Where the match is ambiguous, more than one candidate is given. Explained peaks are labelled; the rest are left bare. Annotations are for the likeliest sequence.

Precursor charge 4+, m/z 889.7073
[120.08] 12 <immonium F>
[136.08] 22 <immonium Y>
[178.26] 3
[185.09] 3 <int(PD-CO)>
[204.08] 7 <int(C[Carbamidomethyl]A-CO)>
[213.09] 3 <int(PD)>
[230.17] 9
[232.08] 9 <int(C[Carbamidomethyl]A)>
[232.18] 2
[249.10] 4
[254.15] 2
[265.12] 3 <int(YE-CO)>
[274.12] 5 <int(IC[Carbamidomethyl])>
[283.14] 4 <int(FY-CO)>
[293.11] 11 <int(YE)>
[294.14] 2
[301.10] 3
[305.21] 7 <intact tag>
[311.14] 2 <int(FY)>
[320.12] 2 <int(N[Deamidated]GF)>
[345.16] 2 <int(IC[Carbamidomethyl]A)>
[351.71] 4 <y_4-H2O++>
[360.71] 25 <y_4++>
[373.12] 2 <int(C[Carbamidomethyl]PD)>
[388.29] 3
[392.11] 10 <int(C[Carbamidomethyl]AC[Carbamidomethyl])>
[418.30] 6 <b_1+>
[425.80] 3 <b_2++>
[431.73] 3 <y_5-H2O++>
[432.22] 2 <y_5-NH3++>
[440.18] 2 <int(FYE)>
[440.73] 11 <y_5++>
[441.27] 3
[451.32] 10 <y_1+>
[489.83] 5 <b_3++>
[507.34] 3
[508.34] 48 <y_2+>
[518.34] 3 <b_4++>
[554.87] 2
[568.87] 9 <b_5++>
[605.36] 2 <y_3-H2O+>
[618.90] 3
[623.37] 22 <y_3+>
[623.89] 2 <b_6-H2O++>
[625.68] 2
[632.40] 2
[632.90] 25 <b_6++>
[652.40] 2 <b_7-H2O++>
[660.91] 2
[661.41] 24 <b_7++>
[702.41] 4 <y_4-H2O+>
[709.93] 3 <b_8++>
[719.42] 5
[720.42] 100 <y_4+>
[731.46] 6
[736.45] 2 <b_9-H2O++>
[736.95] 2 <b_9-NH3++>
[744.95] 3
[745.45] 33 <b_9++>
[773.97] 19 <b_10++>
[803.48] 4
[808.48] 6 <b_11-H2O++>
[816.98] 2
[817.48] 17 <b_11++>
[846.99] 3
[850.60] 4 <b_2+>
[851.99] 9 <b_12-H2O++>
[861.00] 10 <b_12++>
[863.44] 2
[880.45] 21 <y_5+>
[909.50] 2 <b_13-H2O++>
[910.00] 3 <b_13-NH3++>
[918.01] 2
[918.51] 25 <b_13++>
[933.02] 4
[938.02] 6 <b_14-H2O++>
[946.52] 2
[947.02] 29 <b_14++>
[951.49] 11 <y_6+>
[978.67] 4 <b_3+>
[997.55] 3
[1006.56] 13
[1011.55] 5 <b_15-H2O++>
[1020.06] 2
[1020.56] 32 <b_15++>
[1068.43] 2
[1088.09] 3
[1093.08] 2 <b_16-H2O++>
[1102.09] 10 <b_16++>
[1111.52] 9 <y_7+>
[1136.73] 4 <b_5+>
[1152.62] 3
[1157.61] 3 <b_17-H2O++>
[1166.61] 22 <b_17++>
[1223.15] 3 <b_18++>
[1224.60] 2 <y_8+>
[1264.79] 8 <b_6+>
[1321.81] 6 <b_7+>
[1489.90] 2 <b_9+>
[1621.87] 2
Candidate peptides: {"[TMTpro]-LK[TMTpro]QGTQGPAGSSN[Deamidated]GFYEIC[Carbamidomethyl]AC[Carbamidomethyl]PDGK[TMTpro]": 0.98}
Elemental formula: C135[13C]21H246N34[15N]6O49S2; Error: +1.3 ppm; Matched intensity: 88%; Cleavages seen: 24 of 24; From protein: Gamma-sarcoglycan (Sgcg, P82348); Position in protein: 247-271; Species: Mus musculus; Order taken from the database: none

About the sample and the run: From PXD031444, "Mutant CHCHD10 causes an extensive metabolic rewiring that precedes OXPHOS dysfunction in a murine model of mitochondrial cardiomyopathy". Species sampled: Mus musculus. Protease: trypsin. For these measurements the instrument was Orbitrap Fusion Lumos and fragmentation was done by HCD.